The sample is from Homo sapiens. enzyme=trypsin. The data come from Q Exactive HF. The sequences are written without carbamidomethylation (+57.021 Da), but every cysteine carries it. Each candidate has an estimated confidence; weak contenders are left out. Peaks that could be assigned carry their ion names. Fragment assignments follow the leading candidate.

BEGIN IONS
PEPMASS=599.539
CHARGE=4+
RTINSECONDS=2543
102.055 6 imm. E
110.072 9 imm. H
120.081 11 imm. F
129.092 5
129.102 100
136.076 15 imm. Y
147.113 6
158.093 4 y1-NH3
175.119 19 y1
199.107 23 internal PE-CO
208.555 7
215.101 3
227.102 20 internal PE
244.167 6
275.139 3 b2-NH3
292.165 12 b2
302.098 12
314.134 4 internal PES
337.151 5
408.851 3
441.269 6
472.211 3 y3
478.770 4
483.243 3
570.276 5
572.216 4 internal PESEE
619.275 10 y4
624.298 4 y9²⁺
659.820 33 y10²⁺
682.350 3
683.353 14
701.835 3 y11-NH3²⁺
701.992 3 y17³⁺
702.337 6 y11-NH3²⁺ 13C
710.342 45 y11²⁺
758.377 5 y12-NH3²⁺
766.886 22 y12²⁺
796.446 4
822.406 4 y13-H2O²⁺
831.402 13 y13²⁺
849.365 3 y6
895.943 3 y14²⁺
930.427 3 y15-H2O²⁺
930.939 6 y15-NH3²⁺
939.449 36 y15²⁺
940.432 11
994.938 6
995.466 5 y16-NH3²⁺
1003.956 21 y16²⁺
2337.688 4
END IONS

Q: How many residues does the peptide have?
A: Peptide length = 19 residues.

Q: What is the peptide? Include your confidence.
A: YKPESEELTAERITEFCHR (0.99)

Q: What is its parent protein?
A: Protein disulfide-isomerase (P4HB, P07237), residues 327 to 345.